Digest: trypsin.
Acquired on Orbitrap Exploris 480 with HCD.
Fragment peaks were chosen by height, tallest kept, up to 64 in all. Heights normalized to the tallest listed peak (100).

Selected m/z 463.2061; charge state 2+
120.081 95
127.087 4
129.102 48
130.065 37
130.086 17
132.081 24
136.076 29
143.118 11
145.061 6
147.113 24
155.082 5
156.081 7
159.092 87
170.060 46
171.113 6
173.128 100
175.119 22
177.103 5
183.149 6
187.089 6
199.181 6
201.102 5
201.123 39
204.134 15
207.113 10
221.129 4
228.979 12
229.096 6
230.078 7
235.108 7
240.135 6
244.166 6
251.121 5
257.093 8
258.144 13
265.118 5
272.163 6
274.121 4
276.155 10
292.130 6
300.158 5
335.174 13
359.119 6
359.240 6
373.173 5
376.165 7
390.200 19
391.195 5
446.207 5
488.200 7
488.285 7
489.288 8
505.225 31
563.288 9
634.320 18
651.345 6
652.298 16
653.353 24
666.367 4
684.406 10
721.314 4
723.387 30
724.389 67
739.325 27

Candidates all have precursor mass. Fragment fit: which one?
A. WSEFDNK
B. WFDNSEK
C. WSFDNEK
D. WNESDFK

Choice C, WSFDNEK. Matched b and y fragment ions: 4 for A, 3 for B, 7 for C and 2 for D.

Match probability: 0.99
Ions assigned:
120.081 → F immonium
129.102 → y1-H2O
130.086 → y1-NH3
147.113 → y1
159.092 → W immonium
258.144 → y2-H2O
274.121 → b2
276.155 → y2
359.119 → DNE internal
373.173 → y3-NH3
390.200 → y3
488.200 → y4-NH3
505.225 → y4
652.298 → y5
721.314 → y6-H2O
739.325 → y6
Likely interfering peptide: SLAYEIAR, 2+, precursor 461.75. Ions: y1 175.119, b2 201.123, b3 272.163, y3 359.240, y4 488.285, y5 651.345